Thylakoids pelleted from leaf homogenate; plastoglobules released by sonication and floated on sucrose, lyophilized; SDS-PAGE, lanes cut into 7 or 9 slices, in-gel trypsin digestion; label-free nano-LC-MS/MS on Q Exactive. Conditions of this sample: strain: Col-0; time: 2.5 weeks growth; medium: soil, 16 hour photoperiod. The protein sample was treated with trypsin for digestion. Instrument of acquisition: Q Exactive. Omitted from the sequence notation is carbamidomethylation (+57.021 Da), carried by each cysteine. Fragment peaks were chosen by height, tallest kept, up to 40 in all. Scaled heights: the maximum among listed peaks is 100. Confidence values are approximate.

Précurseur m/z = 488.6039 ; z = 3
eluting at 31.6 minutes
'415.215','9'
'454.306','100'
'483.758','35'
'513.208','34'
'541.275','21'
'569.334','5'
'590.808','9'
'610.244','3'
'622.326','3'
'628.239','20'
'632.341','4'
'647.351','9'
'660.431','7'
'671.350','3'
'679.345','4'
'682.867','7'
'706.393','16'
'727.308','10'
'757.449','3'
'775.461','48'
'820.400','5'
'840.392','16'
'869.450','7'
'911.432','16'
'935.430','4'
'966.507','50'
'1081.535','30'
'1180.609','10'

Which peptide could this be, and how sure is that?
VALVDPYHDPPLK (confidence 0.99)

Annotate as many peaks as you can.
y4 (454.306), y8^2+ (483.758), y9^2+ (541.275), y5 (569.334), y10^2+ (590.808), y11^2+ (647.351), y12^2+ (682.867), y6 (706.393), y7 (869.450), y8 (966.507), y9 (1081.535), y10 (1180.609)